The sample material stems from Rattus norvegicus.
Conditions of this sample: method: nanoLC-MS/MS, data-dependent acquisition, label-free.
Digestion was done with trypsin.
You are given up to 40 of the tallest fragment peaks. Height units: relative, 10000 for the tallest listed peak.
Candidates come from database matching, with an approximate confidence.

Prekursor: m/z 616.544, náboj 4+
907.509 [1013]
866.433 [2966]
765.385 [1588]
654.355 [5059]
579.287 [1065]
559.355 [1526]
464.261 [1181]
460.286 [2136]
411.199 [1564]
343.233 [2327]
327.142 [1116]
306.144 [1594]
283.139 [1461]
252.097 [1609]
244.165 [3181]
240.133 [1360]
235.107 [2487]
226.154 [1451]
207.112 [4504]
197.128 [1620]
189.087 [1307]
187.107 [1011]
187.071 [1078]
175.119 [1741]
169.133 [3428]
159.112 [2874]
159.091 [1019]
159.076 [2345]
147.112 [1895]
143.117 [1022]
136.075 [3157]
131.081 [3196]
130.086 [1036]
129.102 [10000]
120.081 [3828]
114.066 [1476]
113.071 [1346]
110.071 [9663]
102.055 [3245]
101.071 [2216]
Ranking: {"ASEGVNSYMHWYQQKPGQQPK": "60%"}
Matched peaks: 101.071 = imm(Q), 102.055 = imm(E), 110.071 = imm(H), 129.102 = y1-H2O, 130.086 = y1-NH3, 131.081 = a2, 136.075 = imm(Y), 147.112 = y1, 159.076 = b2, 159.091 = imm(W), 226.154 = y2-H2O, 244.165 = y2, 283.139 = int(PGQ), 411.199 = int(PGQQ), 654.355 = y6